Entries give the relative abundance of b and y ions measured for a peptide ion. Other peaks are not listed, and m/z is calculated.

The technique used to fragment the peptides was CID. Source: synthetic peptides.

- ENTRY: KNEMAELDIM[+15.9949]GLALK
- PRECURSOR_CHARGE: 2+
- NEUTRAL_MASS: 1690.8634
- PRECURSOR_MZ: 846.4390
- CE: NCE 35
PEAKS
1) 243.1452 (4) b2
2) 260.1969 (10) y2
3) 331.2340 (29) y3
4) 372.1878 (13) b3
5) 381.2331 (1) y7++
6) 444.3181 (6) y4
7) 466.2131 (7) b8++
8) 495.2886 (1) y9++
9) 501.3395 (32) y5
10) 503.2282 (18) b4
11) 574.2654 (28) b5
12) 595.3285 (7) y11++
13) 596.2728 (6) b10++
14) 624.7836 (9) b11++
15) 648.3749 (32) y6
16) 681.3256 (9) b12++
17) 703.3079 (44) b6
18) 716.8442 (11) b13++
19) 725.3700 (3) y13++
20) 761.4590 (100) y7
21) 773.3862 (12) b14++
22) 782.3915 (22) y14++
23) 816.3920 (58) b7
24) 876.4859 (83) y8
25) 931.4189 (90) b8
26) 989.5700 (92) y9
27) 1044.5031 (27) b9
28) 1118.6125 (90) y10
29) 1189.6497 (91) y11
30) 1191.5385 (26) b10
31) 1248.5599 (8) b11
32) 1320.6902 (47) y12
33) 1361.6439 (25) b12
34) 1432.6810 (37) b13
35) 1449.7328 (32) y13
36) 1545.7651 (24) b14
37) 1563.7756 (47) y14

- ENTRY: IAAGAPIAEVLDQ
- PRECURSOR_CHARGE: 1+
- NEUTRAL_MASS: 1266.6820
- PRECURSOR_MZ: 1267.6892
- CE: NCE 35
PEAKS
1) 375.1874 (1) y3
2) 384.2242 (1) b5
3) 474.2558 (1) y4
4) 481.2769 (5) b6
5) 594.3610 (13) b7
6) 603.2985 (2) y5
7) 665.3981 (13) b8
8) 674.3356 (7) y6
9) 787.4196 (1) y7
10) 794.4407 (28) b9
11) 884.4724 (89) y8
12) 893.5091 (82) b10
13) 955.5095 (8) y9
14) 1006.5931 (54) b11
15) 1012.5309 (15) y10
16) 1083.5681 (29) y11
17) 1121.6201 (100) b12
18) 1154.6052 (2) y12

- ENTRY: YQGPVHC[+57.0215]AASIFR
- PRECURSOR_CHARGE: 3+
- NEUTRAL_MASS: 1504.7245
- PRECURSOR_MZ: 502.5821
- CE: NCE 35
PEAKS
1) 175.1190 (1) y1
2) 218.1394 (1) y3++
3) 261.6554 (1) y4++
4) 292.1292 (13) b2
5) 297.1739 (1) y5++
6) 322.1874 (1) y2
7) 332.6925 (1) y6++
8) 341.6690 (1) b6++
9) 349.1506 (1) b3
10) 412.7078 (1) y7++
11) 421.6843 (1) b7++
12) 435.2714 (1) y3
13) 446.2034 (1) b4
14) 457.2029 (2) b8++
15) 481.2373 (4) y8++
16) 492.7214 (2) b9++
17) 522.3035 (2) y4
18) 530.7715 (1) y9++
19) 536.2375 (1) b10++
20) 545.2719 (1) b5
21) 579.2979 (3) y10++
22) 592.7795 (1) b11++
23) 593.3406 (2) y5
24) 607.8086 (100) y11++
25) 664.3777 (2) y6
26) 666.3137 (1) b12++
27) 671.8379 (2) y12++
28) 682.3307 (1) b6
29) 824.4083 (1) y7
30) 913.3985 (1) b8
31) 961.4672 (1) y8
32) 984.4356 (1) b9
33) 1071.4677 (1) b10

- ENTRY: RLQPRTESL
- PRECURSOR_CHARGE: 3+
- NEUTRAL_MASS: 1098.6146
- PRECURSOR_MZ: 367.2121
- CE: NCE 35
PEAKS
1) 132.1019 (5) y1
2) 199.6292 (1) b3++
3) 219.1339 (3) y2
4) 248.1555 (1) b4++
5) 270.1924 (1) b2
6) 303.1663 (1) y5++
7) 326.2061 (2) b5++
8) 348.1765 (1) y3
9) 351.6927 (13) y6++
10) 376.7299 (1) b6++
11) 398.2510 (1) b3
12) 415.7220 (1) y7++
13) 441.2512 (15) b7++
14) 449.2242 (1) y4
15) 484.7672 (100) b8++
16) 605.3253 (1) y5
17) 702.3781 (1) y6

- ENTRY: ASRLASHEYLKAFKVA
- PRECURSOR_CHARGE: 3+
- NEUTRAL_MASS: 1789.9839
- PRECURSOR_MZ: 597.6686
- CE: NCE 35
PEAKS
1) 189.1234 (4) y2
2) 250.1530 (1) b5++
3) 268.1656 (1) y5++
4) 293.6690 (1) b6++
5) 315.1775 (1) b3
6) 317.2183 (3) y3
7) 332.2130 (1) y6++
8) 362.1985 (25) b7++
9) 426.7198 (67) b8++
10) 428.2616 (3) b4
11) 464.2867 (4) y4
12) 470.2867 (7) y8++
13) 499.2987 (8) b5
14) 508.2514 (39) b9++
15) 535.3239 (100) y5
16) 564.7935 (31) b10++
17) 586.3307 (18) b6
18) 603.3375 (1) y10++
19) 628.8409 (15) b11++
20) 646.8535 (2) y11++
21) 663.4188 (13) y6
22) 664.3595 (22) b12++
23) 682.3721 (2) y12++
24) 723.3896 (20) b7
25) 737.8937 (35) b13++
26) 738.9141 (7) y13++
27) 776.5029 (10) y7
28) 801.9412 (82) b14++
29) 851.4754 (9) b15++
30) 852.4323 (12) b8
31) 860.4807 (1) y15++
32) 939.5662 (10) y8
33) 1015.4955 (3) b9
34) 1068.6088 (3) y9
35) 1128.5796 (4) b10
36) 1256.6746 (1) b11
37) 1327.7117 (1) b12
38) 1474.7802 (1) b13

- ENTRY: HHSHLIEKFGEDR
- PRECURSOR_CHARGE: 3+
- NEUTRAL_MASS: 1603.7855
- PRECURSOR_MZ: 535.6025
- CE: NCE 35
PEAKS
1) 175.1190 (13) y1
2) 210.0979 (1) y3++
3) 250.1117 (2) b4++
4) 275.1251 (22) b2
5) 290.1459 (23) y2
6) 306.6537 (11) b5++
7) 312.1428 (2) y5++
8) 362.1571 (2) b3
9) 363.1957 (13) b6++
10) 376.1903 (9) y6++
11) 419.1885 (4) y3
12) 427.7170 (17) b7++
13) 440.7116 (7) y7++
14) 476.2100 (28) y4
15) 491.7645 (23) b8++
16) 497.2536 (16) y8++
17) 499.2160 (15) b4
18) 553.7957 (4) y9++
19) 565.2987 (13) b9++
20) 593.8094 (1) b10++
21) 612.3001 (15) b5
22) 622.3251 (11) y10++
23) 623.2784 (57) y5
24) 658.3307 (36) b11++
25) 665.8411 (100) y11++
26) 715.8442 (19) b12++
27) 725.3842 (24) b6
28) 734.3706 (35) y12++
29) 751.3734 (12) y6
30) 854.4268 (17) b7
31) 880.4159 (16) y7
32) 982.5217 (1) b8
33) 993.5000 (3) y8
34) 1106.5841 (1) y9
35) 1243.6429 (1) y10

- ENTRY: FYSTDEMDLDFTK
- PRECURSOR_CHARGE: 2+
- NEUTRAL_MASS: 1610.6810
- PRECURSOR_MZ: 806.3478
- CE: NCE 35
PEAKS
1) 248.1605 (2) y2
2) 311.1390 (19) b2
3) 395.2289 (9) y3
4) 398.1711 (8) b3
5) 435.2073 (1) y7++
6) 499.2187 (1) b4
7) 510.2558 (17) y4
8) 557.2421 (1) y9++
9) 607.7659 (1) y10++
10) 614.2457 (9) b5
11) 623.3399 (13) y5
12) 651.2819 (6) y11++
13) 732.8136 (8) y12++
14) 738.3668 (29) y6
15) 743.2883 (5) b6
16) 869.4073 (30) y7
17) 874.3287 (4) b7
18) 989.3557 (6) b8
19) 998.4500 (28) y8
20) 1102.4397 (6) b9
21) 1113.4768 (29) y9
22) 1214.5245 (25) y10
23) 1217.4667 (9) b10
24) 1301.5565 (100) y11
25) 1364.5352 (4) b11
26) 1464.6199 (2) y12
27) 1465.5828 (3) b12